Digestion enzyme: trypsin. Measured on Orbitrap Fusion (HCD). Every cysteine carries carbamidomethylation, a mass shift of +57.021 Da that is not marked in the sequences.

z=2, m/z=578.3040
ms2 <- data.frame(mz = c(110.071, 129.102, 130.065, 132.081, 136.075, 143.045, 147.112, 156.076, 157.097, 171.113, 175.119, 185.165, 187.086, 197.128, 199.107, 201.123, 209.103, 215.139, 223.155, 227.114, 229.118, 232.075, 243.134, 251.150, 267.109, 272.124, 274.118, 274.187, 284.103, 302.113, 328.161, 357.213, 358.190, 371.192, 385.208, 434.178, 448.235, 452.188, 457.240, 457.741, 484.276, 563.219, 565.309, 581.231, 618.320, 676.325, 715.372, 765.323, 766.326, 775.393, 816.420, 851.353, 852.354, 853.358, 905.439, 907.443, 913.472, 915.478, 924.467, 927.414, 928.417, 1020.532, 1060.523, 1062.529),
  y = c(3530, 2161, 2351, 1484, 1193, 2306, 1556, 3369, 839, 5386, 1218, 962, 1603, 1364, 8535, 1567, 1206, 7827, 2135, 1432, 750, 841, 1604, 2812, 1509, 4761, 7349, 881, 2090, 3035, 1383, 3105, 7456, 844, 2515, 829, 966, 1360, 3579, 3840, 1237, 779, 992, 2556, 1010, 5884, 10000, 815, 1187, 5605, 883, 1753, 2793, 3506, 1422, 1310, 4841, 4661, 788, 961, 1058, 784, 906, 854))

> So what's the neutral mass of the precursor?
1154.593 Da. Working: subtract the proton mass 1.00728 from the m/z, then multiply by 2.

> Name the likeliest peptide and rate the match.
EIPTPSAGEVR
How sure: 99%

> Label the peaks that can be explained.
175.12 (y1), 215.14 (a2), 243.13 (b2), 274.19 (y2), 358.19 (y7^2+), 448.24 (y9-18^2+), 457.24 (y9^2+), 457.74 (y9^2+ isotope), 618.32 (y6), 715.37 (y7), 816.42 (y8), 913.47 (y9)

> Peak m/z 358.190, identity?
m/z 358.190: y7^2+, the last 7 residues (PSAGEVR), charge 2+.

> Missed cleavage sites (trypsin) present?
None.

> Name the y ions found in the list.
y1, y2, y6, y7, y8 and y9.